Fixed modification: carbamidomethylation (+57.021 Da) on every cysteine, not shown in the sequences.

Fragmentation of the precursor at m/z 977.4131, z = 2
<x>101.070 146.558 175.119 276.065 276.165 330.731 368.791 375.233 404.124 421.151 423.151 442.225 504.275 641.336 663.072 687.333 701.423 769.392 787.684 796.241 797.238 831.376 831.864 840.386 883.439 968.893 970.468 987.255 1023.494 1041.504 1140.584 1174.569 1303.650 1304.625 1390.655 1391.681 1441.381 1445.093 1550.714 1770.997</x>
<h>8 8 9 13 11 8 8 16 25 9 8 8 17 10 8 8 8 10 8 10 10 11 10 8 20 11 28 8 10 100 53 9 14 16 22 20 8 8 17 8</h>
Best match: CDQCSYVASNQHEVTR - near certain
Modified residues: only the fixed ones | Chemical formula: C77H120N26O30S2 | Residues the ladder does not order: C1-D2
Matched peaks: 1041.504 (y9+); 1140.584 (y10+); 970.468 (y8+); 404.124 (b3+); 1390.655 (y12+); 883.439 (y7+); 504.275 (y4+); 1550.714 (y13+); 375.233 (y3+); 1303.650 (y11+); 276.065 (b2+); 968.893 (p-NH3++); 276.165 (y2+); 831.376 (y14-NH3++); 769.392 (y6+); 641.336 (y5+); 1023.494 (y9-H2O+); 797.238 (b6-H2O+ isotope); 796.241 (b6-H2O+); 175.119 (y1+); 101.070 (Q immonium); 687.333 (y12-NH3++)

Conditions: Sample conditions: run type: standard. These are HCD spectra. Origin: chemical peptide synthesis.